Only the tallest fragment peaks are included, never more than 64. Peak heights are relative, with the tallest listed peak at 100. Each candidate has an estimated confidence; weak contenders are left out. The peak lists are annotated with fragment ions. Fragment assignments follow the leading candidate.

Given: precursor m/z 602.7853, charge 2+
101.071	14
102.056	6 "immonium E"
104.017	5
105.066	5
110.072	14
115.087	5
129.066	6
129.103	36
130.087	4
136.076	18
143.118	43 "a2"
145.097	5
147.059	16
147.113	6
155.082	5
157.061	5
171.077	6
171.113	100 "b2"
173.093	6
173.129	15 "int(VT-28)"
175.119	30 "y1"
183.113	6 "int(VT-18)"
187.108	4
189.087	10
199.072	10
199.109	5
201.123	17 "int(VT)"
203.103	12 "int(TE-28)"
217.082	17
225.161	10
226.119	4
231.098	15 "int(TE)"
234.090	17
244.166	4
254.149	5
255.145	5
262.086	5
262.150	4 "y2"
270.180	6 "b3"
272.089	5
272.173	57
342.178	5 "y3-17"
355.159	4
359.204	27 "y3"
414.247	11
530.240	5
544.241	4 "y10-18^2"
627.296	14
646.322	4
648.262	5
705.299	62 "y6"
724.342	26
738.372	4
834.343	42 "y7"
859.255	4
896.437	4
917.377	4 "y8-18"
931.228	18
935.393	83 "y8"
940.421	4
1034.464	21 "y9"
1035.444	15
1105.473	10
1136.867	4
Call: VAVTEGC[Carbamidomethyl]Q[Deamidated]PSR
Confidence in the match: very high, 99%
Competing matches: n/a
PTMs: carbamidomethylation on C7 and deamidation on Q8; Calculated monoisotopic mass: 1203.5554 Da; Explained intensity: 53%; Precursor neutral mass: 1203.556 Da

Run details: The sample was taken from Homo sapiens. The sample: run type: fraction series; material: post-mortem brain tissue; clinical group: dementia; fraction: ERLIC fraction 07. The sample was digested using trypsin. Note that fragmentation was by HCD.